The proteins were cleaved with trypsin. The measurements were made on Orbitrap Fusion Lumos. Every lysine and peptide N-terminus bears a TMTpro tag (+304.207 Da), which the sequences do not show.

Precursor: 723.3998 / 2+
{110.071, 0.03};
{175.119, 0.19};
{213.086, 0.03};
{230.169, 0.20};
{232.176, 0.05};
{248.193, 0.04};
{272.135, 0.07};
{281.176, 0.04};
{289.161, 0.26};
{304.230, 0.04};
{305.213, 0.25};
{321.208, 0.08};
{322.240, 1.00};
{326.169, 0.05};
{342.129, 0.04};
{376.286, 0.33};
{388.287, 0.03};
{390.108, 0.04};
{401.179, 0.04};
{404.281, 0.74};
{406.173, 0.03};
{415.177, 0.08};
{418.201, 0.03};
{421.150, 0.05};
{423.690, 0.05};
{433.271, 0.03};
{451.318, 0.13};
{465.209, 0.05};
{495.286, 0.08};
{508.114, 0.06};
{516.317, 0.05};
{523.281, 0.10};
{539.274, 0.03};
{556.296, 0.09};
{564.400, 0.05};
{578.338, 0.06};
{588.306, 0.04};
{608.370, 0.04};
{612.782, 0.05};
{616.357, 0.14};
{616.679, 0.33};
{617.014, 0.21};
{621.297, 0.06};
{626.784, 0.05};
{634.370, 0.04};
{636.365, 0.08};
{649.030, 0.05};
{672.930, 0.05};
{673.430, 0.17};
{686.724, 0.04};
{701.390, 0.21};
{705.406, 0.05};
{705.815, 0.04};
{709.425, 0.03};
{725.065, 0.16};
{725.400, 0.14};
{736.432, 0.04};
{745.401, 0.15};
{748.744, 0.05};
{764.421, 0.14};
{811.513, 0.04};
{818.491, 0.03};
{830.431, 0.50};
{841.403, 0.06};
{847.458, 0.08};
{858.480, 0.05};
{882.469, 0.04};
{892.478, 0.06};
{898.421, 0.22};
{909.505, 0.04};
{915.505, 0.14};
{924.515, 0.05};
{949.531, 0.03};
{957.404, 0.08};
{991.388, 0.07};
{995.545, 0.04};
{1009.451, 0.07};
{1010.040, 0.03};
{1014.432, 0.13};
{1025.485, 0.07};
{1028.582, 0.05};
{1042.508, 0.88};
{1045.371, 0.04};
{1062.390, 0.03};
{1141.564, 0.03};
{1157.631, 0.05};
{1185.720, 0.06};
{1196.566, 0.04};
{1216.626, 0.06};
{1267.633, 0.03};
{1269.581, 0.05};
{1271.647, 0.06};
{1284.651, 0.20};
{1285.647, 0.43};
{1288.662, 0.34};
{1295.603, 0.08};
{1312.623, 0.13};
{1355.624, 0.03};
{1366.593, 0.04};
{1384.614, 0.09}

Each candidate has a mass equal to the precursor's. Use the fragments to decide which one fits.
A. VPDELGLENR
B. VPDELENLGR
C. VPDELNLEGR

A. The b and y ion matches total 14 for A, 9 for B and 9 for C.

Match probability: 0.99
Explained peaks: 175.119 y1, 272.135 y2-NH3, 289.161 y2, 305.213 intact tag, 342.129 int PDE, 376.286 a1, 401.179 y3-NH3, 404.281 b1, 415.177 int DELG, 418.201 y3, 588.306 y5, 616.357 b3, 701.390 y6, 745.401 b4, 830.431 y7, 858.480 b5, 915.505 b6, 1025.485 y9-NH3, 1028.582 b7, 1042.508 y9, 1157.631 b8